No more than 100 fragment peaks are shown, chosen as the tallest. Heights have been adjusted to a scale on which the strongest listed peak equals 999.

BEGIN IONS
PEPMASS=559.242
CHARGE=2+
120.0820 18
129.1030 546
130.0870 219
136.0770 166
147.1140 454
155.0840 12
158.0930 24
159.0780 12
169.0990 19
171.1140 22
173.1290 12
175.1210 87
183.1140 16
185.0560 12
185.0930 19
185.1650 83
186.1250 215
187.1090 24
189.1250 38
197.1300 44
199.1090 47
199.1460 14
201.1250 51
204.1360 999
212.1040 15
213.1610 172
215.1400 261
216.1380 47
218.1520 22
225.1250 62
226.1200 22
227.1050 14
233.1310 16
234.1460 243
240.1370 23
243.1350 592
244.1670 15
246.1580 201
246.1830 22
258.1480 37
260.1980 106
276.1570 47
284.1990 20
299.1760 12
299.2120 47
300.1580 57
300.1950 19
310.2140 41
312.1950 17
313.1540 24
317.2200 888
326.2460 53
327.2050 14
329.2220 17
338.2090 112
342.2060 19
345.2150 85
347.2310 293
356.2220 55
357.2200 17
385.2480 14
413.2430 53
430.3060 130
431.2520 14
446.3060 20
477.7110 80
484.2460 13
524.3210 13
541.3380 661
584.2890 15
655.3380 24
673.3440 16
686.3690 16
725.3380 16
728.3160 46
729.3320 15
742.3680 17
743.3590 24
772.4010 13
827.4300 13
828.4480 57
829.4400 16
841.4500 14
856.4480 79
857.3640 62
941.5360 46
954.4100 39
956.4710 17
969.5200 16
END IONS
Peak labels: y1-H2O+ = 129.10 | y1-NH3+ = 130.09 | imm. Y = 136.08 | y1+ = 147.11 | y2-H2O+ = 216.14 | a2+ = 233.13 | y2+ = 234.15 | y8++ = 477.71 | y4+ = 484.25 | y6+ = 728.32 | y7+ = 857.36 | y8+ = 954.41
Best candidate: YPEEDSYSK - 99%
Modified residues: none | Formula: C49H68N10O20 | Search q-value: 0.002 | Measured neutral mass: 1116.469 Da

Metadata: organism=Arabidopsis thaliana. Sample details: strain: Col-0; genotype: wild type; material: seedlings (cotyledons); treatment: lincomycin; time: 6 days after sowing; extract: soluble protein fraction. Digested with trypsin. MS instrument: Q Exactive.